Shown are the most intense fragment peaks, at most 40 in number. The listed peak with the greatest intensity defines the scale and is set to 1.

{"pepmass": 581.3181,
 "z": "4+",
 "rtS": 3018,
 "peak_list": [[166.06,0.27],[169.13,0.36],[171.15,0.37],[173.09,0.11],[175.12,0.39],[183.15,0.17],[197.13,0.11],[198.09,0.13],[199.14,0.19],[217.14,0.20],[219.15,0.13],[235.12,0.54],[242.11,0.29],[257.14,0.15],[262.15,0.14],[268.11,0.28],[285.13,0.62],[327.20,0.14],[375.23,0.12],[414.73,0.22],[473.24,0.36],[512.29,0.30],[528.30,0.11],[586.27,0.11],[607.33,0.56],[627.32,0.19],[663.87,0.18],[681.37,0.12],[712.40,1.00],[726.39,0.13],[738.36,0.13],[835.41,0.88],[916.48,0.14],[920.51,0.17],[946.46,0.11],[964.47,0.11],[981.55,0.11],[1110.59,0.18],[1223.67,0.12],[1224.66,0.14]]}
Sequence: TAGC(+57.02)PVLTVPLSAPVESRPSKR, probability 0.90
Bond coverage: 7 of 21 | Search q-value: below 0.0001 | From protein: Putative Universal stress protein (NITMOv2_3830, A0A0K2GH90)
Peak labels:
| m/z | ion |
|---|---|
| 173.09 | b(2) |
| 175.12 | y(1) |
| 528.30 | y(9)^2 |
| 586.27 | b(6) |
| 607.33 | y(11)^2 |
| 663.87 | y(12)^2 |
| 712.40 | y(13)^2 |

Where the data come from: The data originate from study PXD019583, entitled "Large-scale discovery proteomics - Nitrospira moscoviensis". organism=Nitrospira moscoviensis. Experimental condition: run type: fraction series; strain: M-1; genome: NZ_CP011801.1; material: cells; medium: NOB mineral salts medium with nitrite; setting: membrane bioreactor, steady state; extract: soluble protein fraction, high pH reversed-phase fractionated; fraction: high pH fraction 6. Digestion was done with trypsin. Data acquired on Q Exactive.